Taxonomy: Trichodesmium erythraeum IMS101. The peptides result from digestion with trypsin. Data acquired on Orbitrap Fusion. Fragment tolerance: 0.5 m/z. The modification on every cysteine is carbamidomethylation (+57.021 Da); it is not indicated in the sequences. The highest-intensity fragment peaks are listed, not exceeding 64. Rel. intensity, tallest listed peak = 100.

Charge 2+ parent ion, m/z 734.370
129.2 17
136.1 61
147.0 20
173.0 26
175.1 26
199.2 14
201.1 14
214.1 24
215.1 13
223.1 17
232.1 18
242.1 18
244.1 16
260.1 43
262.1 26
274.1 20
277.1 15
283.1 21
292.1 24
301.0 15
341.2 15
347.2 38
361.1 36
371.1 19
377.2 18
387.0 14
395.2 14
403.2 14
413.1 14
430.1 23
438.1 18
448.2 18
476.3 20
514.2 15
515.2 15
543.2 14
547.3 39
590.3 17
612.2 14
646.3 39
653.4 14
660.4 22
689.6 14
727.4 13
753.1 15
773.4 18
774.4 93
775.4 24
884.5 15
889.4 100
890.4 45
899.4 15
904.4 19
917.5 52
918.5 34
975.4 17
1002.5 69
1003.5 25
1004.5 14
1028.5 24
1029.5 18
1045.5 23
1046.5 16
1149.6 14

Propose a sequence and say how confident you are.
DGSYQGSLLSVVDK [near certain, 99%]

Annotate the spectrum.
y1-18 129.2, Y immonium 136.1, y1 147.0, b2 173.0, a3 232.1, b3-18 242.1, y2-18 244.1, b3 260.1, y2 262.1, y3 361.1, a4 395.2, y5 547.3, y6 660.4, y7 773.4, b9-17 904.4, y9 917.5, y9 M+1 918.5, y10 1045.5, y10 M+1 1046.5

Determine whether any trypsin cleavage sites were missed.
None present.

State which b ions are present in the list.
b2 and b3.